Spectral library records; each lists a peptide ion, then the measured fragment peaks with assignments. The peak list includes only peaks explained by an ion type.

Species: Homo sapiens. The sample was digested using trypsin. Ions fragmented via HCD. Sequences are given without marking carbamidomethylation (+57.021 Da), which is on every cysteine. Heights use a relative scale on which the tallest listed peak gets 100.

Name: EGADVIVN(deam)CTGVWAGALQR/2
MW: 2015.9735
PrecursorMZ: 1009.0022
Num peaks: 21
102.056 13 a1
175.120 31 y1
215.105 12 int(DV)
286.142 11 int(ADV)
343.164 16 int(GADV)
355.126 72 b4-H2O
373.138 35 b4
416.266 13 y3
444.212 17 a5
454.196 56 b5-H2O
472.206 91 b5
544.328 50 y5
567.279 14 b6-H2O
585.289 50 b6
615.360 35 y6
801.434 46 y7
957.525 14 y9
1058.576 14 y10
1333.640 100 y12
1432.720 55 y13
1545.771 30 y14
Probability: 0.99